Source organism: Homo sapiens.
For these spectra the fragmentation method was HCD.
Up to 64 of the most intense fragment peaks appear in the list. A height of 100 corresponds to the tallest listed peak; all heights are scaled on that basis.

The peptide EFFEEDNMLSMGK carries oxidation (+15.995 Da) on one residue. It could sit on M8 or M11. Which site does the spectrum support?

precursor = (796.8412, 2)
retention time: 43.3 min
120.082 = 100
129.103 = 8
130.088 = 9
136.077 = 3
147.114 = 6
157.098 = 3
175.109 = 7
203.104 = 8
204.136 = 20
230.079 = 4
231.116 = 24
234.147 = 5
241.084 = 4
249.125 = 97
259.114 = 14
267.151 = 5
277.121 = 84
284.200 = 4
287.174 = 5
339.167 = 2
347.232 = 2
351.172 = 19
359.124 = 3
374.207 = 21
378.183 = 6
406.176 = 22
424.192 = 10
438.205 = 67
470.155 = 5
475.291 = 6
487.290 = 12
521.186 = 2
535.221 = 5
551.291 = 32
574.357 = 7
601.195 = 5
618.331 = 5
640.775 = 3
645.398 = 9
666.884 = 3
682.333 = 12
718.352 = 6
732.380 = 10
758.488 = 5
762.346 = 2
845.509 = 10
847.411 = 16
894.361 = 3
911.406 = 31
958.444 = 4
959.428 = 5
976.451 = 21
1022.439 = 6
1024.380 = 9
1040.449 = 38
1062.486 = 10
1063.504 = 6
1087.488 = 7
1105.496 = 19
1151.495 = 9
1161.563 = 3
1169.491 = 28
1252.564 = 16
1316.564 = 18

The assignment to M11 agrees with y3 at 351.172, y4 at 438.205 and y5 at 551.291, while the assignment to M8 does not. Site = M11; peptide = EFFEEDNMLSM[+15.9949]GK.

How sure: 99%
Peaks accounted for: 147.114 -> y1; 204.136 -> y2; 351.172 -> y3; 438.205 -> y4; 551.291 -> y5; 682.333 -> y6; 911.406 -> y8; 1040.449 -> y9; 1169.491 -> y10; 1316.564 -> y11; 277.121 -> b2; 424.192 -> b3; 129.103 -> y1-H2O; 130.088 -> y1-NH3; 287.174 -> y3-CH4SO; 374.207 -> y4-CH4SO; 487.290 -> y5-CH4SO; 618.331 -> y6-CH4SO; 732.380 -> y7-CH4SO; 847.411 -> y8-CH4SO; 976.451 -> y9-CH4SO; 1022.439 -> y9-H2O; 1105.496 -> y10-CH4SO; 1252.564 -> y11-CH4SO; 406.176 -> b3-H2O; 535.221 -> b4-H2O; 1024.380 -> b8-H2O; 249.125 -> a2; 230.079 -> internal DN; 359.124 -> internal EDN; 120.082 -> imm(F)